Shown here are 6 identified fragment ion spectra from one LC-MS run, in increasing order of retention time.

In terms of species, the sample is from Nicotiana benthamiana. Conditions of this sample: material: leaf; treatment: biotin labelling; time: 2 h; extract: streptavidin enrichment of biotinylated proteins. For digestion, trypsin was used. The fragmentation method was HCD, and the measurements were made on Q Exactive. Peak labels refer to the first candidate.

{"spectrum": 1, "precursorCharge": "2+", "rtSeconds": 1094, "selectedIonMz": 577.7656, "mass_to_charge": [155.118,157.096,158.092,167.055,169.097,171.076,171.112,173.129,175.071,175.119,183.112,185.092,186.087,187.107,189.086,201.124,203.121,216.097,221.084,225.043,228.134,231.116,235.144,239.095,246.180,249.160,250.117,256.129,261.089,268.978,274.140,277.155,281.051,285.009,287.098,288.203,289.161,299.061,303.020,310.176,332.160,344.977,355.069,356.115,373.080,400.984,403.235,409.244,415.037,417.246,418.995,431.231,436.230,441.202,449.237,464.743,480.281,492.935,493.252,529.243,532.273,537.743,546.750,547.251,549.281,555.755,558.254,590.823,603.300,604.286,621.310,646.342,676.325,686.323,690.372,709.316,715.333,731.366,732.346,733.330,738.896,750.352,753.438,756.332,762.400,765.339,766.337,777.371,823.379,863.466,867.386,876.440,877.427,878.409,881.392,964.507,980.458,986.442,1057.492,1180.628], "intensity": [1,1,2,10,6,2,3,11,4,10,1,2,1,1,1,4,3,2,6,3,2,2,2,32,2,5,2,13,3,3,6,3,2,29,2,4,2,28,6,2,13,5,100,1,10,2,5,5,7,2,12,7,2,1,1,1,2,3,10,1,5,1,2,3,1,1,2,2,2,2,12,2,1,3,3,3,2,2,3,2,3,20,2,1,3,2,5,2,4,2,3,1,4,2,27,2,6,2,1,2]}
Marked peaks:
175.12 y1
289.16 y2
436.23 y3
493.25 y4
621.31 y5
750.35 y6
881.39 y7
441.20 y7++
980.46 y8
175.07 b2
274.14 b3
158.09 y1-NH3
604.29 y5-NH3
732.35 y6-H2O
733.33 y6-NH3
256.13 b3-H2O
Proposed sequence: SSVMEQGFNR, confident
Observed mass: 1153.517 Da

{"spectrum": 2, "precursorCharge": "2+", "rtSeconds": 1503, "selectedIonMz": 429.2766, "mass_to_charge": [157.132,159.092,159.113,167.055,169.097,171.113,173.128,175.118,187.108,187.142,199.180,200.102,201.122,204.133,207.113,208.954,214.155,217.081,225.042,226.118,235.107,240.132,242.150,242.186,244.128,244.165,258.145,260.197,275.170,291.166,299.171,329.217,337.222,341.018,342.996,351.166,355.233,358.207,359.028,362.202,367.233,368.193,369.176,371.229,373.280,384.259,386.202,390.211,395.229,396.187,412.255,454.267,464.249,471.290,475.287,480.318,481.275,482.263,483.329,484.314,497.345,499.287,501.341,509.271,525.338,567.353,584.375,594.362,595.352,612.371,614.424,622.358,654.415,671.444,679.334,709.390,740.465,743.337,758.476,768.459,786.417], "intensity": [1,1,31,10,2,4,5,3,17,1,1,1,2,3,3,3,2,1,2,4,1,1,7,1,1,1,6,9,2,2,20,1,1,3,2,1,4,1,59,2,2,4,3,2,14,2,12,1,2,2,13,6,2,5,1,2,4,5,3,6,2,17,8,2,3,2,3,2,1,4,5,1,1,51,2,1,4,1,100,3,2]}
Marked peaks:
260.20 y2
373.28 y3
501.34 y4
614.42 y5
671.44 y6
758.48 y7
187.11 b2
244.13 b3
242.19 y2-H2O
483.33 y4-H2O
484.31 y4-NH3
654.42 y6-NH3
740.47 y7-H2O
371.23 y7-NH3++
169.10 b2-H2O
226.12 b3-H2O
159.11 a2
171.11 int. GL
214.16 int. LQ-CO
240.13 int. SGL-H2O
242.15 int. LQ
258.15 int. SGL
299.17 int. GLQ
355.23 int. LQL
386.20 int. SGLQ
412.26 int. GLQL
Proposed sequence: VSGLQLLK, confident
Observed mass: 856.539 Da

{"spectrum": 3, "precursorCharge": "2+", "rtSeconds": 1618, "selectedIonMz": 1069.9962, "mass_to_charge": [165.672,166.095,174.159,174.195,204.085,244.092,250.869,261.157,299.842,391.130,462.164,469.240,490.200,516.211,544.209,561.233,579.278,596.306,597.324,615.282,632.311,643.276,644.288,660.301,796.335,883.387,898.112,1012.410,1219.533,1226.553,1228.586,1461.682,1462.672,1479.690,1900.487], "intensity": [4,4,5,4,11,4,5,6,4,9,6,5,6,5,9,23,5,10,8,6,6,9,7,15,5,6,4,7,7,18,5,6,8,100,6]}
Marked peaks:
261.16 y2
796.34 y6
883.39 y7
1012.41 y8
1226.55 y10
1479.69 y13
561.23 b5
660.30 b6
615.28 y5-H2O
1461.68 y13-H2O
1462.67 y13-NH3
544.21 b5-NH3
596.31 b6-CH4SO
643.28 b6-NH3
632.31 a6
244.09 int. NE
391.13 int. NEM[Oxidation]
462.16 int. ANEM[Oxidation]
490.20 int. NEM[Oxidation]V
597.32 int. PGVTIE
Proposed sequence: VANEM[Oxidation]VPGVTIESYQEDNK, fairly confident
Observed mass: 2137.978 Da

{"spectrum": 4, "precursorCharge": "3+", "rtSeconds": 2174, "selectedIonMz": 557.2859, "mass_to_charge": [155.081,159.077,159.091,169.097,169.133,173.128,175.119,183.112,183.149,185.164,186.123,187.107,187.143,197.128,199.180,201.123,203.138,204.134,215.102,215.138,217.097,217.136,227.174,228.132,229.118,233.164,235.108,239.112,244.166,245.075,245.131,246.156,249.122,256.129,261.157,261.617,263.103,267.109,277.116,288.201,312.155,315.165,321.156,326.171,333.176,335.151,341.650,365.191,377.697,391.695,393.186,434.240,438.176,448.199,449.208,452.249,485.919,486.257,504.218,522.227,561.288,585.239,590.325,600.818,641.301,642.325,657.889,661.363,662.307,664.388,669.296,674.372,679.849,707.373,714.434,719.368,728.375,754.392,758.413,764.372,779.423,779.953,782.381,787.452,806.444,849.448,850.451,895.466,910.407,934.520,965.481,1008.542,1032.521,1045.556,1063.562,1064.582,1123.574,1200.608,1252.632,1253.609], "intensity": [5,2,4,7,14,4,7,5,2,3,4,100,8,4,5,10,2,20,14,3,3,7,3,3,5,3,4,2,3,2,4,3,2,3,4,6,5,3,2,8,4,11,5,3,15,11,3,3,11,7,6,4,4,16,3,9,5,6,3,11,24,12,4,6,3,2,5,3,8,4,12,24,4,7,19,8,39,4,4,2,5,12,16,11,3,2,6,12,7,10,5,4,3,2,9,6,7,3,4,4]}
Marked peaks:
204.13 y2
333.18 y3
448.20 y4
561.29 y5
674.37 y6
787.45 y7
934.52 y8
1063.56 y9
600.82 y10++
679.85 y12++
728.38 y13++
485.92 y13+++
215.10 b2
312.16 b3
186.12 y2-H2O
315.17 y3-H2O
1045.56 y9-H2O
719.37 y13-H2O++
187.11 a2
155.08 int. PG
159.08 int. GT
169.13 int. VP-CO
197.13 int. VP
199.18 int. LL-CO
201.12 int. LD-CO
227.17 int. LL
229.12 int. LD
233.16 int. FL-CO
239.11 int. TH
245.08 int. DE
249.12 int. EF-CO
256.13 int. PGT
261.16 int. FL
267.11 int. HE
277.12 int. EF
393.19 int. PGTH
522.23 int. PGTHE
669.30 int. PGTHEF
486.26 y13+++ 13C
Proposed sequence: DVPGTHEFLLLDEGK, confident
Observed mass: 1668.836 Da

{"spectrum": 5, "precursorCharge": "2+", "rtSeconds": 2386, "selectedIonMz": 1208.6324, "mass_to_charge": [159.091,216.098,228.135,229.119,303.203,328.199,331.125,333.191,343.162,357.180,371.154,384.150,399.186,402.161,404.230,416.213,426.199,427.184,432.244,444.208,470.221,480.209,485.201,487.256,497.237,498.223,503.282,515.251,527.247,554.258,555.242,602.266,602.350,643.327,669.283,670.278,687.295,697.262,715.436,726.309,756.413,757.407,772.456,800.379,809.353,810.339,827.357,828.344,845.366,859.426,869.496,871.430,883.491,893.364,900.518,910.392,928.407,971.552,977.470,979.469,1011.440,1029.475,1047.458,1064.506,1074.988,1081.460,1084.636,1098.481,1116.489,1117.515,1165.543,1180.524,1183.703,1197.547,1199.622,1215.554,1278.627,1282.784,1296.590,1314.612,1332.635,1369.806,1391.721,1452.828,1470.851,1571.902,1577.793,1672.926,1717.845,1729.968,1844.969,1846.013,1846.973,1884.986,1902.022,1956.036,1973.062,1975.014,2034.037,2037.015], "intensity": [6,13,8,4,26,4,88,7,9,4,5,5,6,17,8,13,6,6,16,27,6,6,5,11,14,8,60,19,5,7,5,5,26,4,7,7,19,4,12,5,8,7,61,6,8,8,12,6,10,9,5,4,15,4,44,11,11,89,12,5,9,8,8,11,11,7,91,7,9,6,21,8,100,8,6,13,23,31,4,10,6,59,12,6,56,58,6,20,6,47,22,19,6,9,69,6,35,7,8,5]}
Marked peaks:
303.20 y3
432.24 y4
503.28 y5
602.35 y6
715.44 y7
772.46 y8
900.52 y9
971.55 y10
1084.64 y11
1183.70 y12
1282.78 y13
1369.81 y14
1470.85 y15
1571.90 y16
1729.97 y18
1902.02 y20
1973.06 y21
216.10 b2
331.13 b3
444.21 b4
515.25 b5
687.30 b7
845.37 b9
1047.46 b11
1332.64 b14
883.49 y9-NH3
1884.99 y20-NH3
1956.04 y21-NH3
426.20 b4-H2O
427.18 b4-NH3
497.24 b5-H2O
498.22 b5-NH3
554.26 b6-H2O
555.24 b6-NH3
669.28 b7-H2O
726.31 b8-H2O
827.36 b9-H2O
828.34 b9-NH3
928.41 b10-H2O
1116.49 b12-H2O
1215.55 b13-H2O
1314.61 b14-H2O
416.21 a4
1199.62 prec-H2O++
229.12 int. DL
343.16 int. NDL
357.18 int. DLAG
Proposed sequence: TNDLAGDGTTTSVVLAQGLVAEGVK, confident
Observed mass: 2415.250 Da

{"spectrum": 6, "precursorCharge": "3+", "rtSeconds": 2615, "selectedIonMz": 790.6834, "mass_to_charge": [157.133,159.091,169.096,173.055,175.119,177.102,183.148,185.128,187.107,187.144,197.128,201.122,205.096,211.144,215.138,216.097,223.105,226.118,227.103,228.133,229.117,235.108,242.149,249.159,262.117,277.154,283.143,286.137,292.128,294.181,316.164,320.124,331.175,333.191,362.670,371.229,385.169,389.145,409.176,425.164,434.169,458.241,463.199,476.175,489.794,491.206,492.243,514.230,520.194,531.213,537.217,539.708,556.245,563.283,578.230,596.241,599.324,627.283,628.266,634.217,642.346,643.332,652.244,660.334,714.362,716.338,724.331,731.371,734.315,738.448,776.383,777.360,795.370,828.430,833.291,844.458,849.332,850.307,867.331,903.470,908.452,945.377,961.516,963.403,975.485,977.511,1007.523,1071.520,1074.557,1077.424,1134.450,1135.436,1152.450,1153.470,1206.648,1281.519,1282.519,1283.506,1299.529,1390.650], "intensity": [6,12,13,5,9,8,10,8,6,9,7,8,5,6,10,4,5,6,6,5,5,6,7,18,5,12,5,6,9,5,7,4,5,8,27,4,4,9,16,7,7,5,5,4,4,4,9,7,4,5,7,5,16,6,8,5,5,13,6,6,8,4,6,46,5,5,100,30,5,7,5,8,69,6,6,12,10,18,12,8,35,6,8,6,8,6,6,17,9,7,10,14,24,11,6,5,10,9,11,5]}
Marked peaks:
409.18 y3
556.25 y4
627.28 y5
724.33 y6
362.67 y6++
795.37 y7
908.45 y8
1071.52 y9
1390.65 y12
292.13 b2
537.22 b4
652.24 b5
867.33 b7
1152.45 b10
1299.53 b11
492.24 y4-CH4SO
563.28 y5-CH4SO
660.33 y6-CH4SO
731.37 y7-CH4SO
777.36 y7-H2O
844.46 y8-CH4SO
1007.52 y9-CH4SO
389.15 b3-NH3
520.19 b4-NH3
634.22 b5-H2O
849.33 b7-H2O
850.31 b7-NH3
963.40 b8-NH3
1077.42 b9-H2O
1134.45 b10-H2O
1135.44 b10-NH3
1281.52 b11-H2O
1282.52 b11-NH3
157.13 int. IA-CO
169.10 int. AP
173.06 int. DG
177.10 int. GF-CO
185.13 int. IA
187.14 int. TL-CO
197.13 int. TL-H2O
201.12 int. LD-CO
205.10 int. GF
215.14 int. TL
216.10 int. NT
229.12 int. LD
249.16 int. YI-CO
277.15 int. YI
286.14 int. LDG
316.16 int. PAF
320.12 int. DGF
463.20 int. PAFM[Oxidation]
578.23 int. PAFM[Oxidation]D
Proposed sequence: QYNMDNTLDGFYIAPAFM[Oxidation]DK, confident
Protein: Ribulose bisphosphate carboxylase/oxygenase activase, chloroplastic (LOC107798764, A0A1S4AKW3)
Protein positions: 125-144
Observed mass: 2369.028 Da